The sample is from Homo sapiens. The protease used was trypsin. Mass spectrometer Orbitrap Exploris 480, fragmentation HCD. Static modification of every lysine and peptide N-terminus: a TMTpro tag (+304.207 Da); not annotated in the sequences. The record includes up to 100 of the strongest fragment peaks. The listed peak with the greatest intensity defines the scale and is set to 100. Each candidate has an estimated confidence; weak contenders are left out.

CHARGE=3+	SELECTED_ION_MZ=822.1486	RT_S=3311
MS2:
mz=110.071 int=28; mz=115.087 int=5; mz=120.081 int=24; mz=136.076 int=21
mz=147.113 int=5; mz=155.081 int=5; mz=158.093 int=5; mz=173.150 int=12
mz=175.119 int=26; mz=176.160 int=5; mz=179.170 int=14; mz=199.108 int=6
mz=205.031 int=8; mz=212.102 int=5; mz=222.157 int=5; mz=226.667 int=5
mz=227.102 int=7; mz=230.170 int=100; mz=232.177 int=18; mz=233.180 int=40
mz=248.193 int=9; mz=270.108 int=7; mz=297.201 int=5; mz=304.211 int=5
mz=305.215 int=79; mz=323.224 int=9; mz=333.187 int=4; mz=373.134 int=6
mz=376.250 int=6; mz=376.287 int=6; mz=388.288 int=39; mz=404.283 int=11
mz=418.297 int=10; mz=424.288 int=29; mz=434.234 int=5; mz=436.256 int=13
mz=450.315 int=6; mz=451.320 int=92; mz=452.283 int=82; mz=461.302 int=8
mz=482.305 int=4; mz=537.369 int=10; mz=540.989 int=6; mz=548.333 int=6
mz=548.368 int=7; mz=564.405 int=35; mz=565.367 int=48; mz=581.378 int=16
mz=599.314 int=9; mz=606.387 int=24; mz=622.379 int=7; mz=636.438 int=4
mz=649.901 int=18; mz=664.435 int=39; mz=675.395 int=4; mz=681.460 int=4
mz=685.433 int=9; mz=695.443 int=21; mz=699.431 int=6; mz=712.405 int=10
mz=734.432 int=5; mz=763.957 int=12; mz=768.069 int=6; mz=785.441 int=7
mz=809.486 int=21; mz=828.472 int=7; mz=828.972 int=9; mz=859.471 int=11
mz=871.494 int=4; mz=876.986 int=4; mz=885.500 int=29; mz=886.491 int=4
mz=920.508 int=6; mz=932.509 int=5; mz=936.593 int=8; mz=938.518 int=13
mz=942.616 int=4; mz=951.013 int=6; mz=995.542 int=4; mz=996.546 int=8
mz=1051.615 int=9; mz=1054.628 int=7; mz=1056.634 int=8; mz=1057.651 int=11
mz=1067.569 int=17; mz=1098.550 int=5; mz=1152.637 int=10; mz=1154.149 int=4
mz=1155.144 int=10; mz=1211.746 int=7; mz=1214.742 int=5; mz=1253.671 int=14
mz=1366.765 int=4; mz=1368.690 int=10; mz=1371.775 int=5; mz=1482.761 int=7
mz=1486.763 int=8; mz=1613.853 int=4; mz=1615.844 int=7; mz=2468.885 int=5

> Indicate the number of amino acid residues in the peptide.
13 residues in total.

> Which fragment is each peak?
ion	m/z
y1 +K	451.320
y2 +L	564.405
y3 +M	695.443
y4 +N	809.486
y6 +EE	1067.569
y8 +SV	1253.671
y9 +D	1368.690
b1 +F	452.283
b2 +I	565.367
b3 +V	664.435
b5(2+) +KD	606.387
b6(2+) +S	649.901
b7(2+) +V	699.431
b8(2+) +E	763.957
b9(2+) +E	828.472
b10(2+) +N	885.500
b11(2+) +M	951.013
b10-17(2+)	876.986
a1	424.288
a2	537.369
a3	636.438
internal EEN	373.134
internal KD	548.333
internal VKDS	734.432
imm F	120.081
tag ion	305.215
b9(2+) M+1	828.972

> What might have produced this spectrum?
* FIVKDSVEENMLK: secure, 99%

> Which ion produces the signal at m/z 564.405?
The annotation at m/z 564.405 is y2, which stands for the last 2 residues (LK), charge 1+.

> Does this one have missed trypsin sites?
Missed cleavage count: 1; located after K4.

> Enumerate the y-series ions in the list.
y1, y2, y3, y4, y6, y8 and y9.